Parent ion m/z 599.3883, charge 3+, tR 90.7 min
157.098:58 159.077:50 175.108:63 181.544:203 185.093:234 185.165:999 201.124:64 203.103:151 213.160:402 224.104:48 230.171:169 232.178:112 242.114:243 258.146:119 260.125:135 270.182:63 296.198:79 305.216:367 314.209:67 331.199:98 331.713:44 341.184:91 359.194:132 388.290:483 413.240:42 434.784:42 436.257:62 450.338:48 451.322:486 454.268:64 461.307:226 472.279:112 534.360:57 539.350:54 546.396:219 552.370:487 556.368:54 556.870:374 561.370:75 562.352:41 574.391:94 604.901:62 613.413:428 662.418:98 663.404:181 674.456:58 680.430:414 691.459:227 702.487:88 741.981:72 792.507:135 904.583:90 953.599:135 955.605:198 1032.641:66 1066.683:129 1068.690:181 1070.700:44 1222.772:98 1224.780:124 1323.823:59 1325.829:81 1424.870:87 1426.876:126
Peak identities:
451.322  y1 +K[TMTpro]
552.370  y2 +T
680.430  y3 +Q
556.870  y4²⁺ +K[TMTpro]
613.413  y5²⁺ +L
691.459  y7²⁺ +GV
741.981  y8²⁺ +T
792.507  y9²⁺ +T
213.160  b2 +LV
314.209  b3 +T
472.279  b5 +TG
534.360  y2-H2O
662.418  y3-H2O
663.404  y3-NH3
331.713  y3-H2O²⁺
604.901  y5-NH3²⁺
296.198  b3-H2O
454.268  b5-H2O
185.165  a2
157.098  internal GV
159.077  internal TG
175.108  internal TT-CO
185.093  internal TT-H2O
201.124  internal VT
203.103  internal TT
242.114  internal TTG-H2O
258.146  internal TGV
260.125  internal TTG
270.182  internal GVL
359.194  internal VTTG
546.396  internal LK[TMTpro]
561.370  internal K[TMTpro]Q
674.456  internal LK[TMTpro]Q
702.487  internal GVLK[TMTpro]
305.216  cleaved tag
Proposed peptide: LVTTGVLK[TMTpro]QTK[TMTpro]
Estimated confidence: secure
Chemical formula: C69[13C]14H148N16[15N]4O22
Calculated mass: 1795.1428 Da
Precursor mass error: +0.1 ppm
Matched intensity: 68%
Backbone bonds with an ion: 9 of 10
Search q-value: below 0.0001
Observed mass: 1795.143 Da
Stretches of unproven order: L1-V2

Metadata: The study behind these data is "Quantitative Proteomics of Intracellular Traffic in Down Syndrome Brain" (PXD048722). Sample organism: Mus musculus. Experimental condition: strain: Ts65Dn x B6C3F1 offspring; material: cerebral cortex synaptic fraction; extract: Triton-insoluble synaptic fraction. Proteins were proteolysed with trypsin. Tandem mass spectra were obtained on Orbitrap Fusion.